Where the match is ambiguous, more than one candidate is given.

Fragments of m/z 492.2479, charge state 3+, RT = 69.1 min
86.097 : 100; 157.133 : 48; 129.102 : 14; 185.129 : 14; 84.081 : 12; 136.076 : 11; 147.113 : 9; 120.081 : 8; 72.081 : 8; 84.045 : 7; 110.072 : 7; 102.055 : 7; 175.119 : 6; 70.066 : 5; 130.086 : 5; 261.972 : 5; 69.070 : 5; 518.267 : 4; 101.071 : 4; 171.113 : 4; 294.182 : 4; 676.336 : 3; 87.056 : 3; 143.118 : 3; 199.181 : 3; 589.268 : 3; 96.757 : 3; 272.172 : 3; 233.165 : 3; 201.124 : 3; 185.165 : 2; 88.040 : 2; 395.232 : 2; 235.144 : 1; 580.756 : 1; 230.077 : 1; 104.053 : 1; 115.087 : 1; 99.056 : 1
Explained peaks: 147.11 y1+ +K; 294.18 y2+ +F; 395.23 y3+ +T; 676.34 y6+ +SGH; 589.27 y11++; 185.13 b2+ +AI; 129.10 y1-H2O+; 130.09 y1-NH3+; 580.76 y11-NH3++; 157.13 a2+; 143.12 internal IG-CO; 171.11 internal IG; 230.08 internal DN; 84.05 immonium Q-NH3; 84.08 immonium K-NH3; 86.10 immonium L/I; 87.06 immonium N; 88.04 immonium D; 101.07 immonium Q; 110.07 immonium H; 120.08 immonium F
Hits: {"AIIGSDNQSGHTFK": "fairly high"}
PTMs: none | Matched intensity: 78% | Residues whose order the peaks leave open: A1-I2, G4-Q8, S9-H11

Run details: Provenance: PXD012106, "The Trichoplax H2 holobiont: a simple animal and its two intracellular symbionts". Taxon: Trichoplax sp. H2. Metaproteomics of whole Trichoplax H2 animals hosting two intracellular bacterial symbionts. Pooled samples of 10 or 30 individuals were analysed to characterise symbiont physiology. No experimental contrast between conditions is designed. The sample: material: whole animals. The digest was prepared with trypsin. For these measurements the instrument was Q Exactive and fragmentation was done by HCD.